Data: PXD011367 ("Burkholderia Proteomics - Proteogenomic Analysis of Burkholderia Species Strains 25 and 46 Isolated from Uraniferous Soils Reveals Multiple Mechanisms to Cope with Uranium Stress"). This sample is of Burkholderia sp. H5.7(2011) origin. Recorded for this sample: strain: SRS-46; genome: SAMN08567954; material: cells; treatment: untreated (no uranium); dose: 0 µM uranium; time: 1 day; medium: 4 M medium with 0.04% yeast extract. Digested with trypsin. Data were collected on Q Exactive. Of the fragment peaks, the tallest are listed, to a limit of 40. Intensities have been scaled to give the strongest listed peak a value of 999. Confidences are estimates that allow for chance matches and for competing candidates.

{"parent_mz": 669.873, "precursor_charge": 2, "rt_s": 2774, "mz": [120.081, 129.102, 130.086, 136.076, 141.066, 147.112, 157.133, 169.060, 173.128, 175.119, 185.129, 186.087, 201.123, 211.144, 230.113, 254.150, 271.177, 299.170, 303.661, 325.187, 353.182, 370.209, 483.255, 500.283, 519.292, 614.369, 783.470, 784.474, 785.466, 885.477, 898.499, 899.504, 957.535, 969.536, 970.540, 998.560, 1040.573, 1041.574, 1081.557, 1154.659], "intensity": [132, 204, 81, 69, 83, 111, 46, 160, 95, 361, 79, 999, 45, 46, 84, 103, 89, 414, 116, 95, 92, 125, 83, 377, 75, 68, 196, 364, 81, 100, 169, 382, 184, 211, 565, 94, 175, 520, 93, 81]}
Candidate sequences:
1. ANIAADLGLPLDR: 99%
Elemental formula: C58H99N17O19; Theoretical neutral mass: 1337.7303 Da; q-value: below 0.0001; Neutral mass: 1337.731 Da; Residues the ladder does not order: A1-N2, L7-L9, P10-D12
Peak identities: [(157.13, "internal IA-28"), (169.06, "b2-17"), (175.12, "y1"), (185.13, "internal IA"), (186.09, "b2"), (211.14, "internal LP"), (271.18, "a3"), (299.17, "b3"), (353.18, "b4-17"), (370.21, "b4"), (483.26, "y4-17"), (500.28, "y4"), (783.47, "y7"), (898.50, "y8"), (969.54, "y9"), (1040.57, "y10")]